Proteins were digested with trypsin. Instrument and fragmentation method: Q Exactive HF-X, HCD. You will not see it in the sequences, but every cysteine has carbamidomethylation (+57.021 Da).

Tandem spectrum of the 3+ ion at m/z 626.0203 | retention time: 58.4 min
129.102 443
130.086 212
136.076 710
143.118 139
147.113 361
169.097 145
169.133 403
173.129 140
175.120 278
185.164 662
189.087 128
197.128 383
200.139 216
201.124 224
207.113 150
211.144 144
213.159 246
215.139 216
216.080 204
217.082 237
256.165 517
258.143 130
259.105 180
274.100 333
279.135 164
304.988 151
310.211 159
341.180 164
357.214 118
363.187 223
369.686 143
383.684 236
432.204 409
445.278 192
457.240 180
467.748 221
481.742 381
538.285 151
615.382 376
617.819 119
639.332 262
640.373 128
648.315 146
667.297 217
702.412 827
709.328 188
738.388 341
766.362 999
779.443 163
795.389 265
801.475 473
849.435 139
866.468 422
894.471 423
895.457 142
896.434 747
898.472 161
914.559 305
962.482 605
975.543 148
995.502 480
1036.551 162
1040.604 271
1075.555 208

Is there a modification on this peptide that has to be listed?
No reportable modification.

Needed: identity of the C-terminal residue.
K, lysine.

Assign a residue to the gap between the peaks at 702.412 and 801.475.
The separation is 99.063, consistent with valine (V) at residue mass 99.068.

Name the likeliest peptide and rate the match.
  AYTHHGVPVIVSGIAQVK, 99%

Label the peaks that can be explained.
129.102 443 y1-18
130.086 212 y1-17
136.076 710 Imm-Y
143.118 139 unassigned
147.113 361 y1
169.097 145 unassigned
169.133 403 unassigned
173.129 140 unassigned
175.120 278 unassigned
185.164 662 unassigned
189.087 128 unassigned
197.128 383 unassigned
200.139 216 unassigned
201.124 224 unassigned
207.113 150 a2
211.144 144 unassigned
213.159 246 unassigned
215.139 216 unassigned
216.080 204 unassigned
217.082 237 unassigned
256.165 517 unassigned
258.143 130 internal-SGI
259.105 180 unassigned
274.100 333 unassigned
279.135 164 unassigned
304.988 151 unassigned
310.211 159 internal-PVI
341.180 164 unassigned
357.214 118 y3-17
363.187 223 unassigned
369.686 143 unassigned
383.684 236 b7^2+
432.204 409 b8^2+
445.278 192 y4
457.240 180 unassigned
467.748 221 unassigned
481.742 381 b9^2+
538.285 151 b10^2+
615.382 376 y6
617.819 119 unassigned
639.332 262 unassigned
640.373 128 unassigned
648.315 146 unassigned
667.297 217 b6
702.412 827 y7
709.328 188 unassigned
738.388 341 unassigned
766.362 999 b7
779.443 163 unassigned
795.389 265 unassigned
801.475 473 y8
849.435 139 unassigned
866.468 422 unassigned
894.471 423 unassigned
895.457 142 unassigned
896.434 747 unassigned
898.472 161 unassigned
914.559 305 y9
962.482 605 b9
975.543 148 unassigned
995.502 480 unassigned
1036.551 162 unassigned
1040.604 271 unassigned
1075.555 208 b10

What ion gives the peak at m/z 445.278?
At m/z 445.278: y4, corresponding to the last 4 residues (AQVK), charge 1+.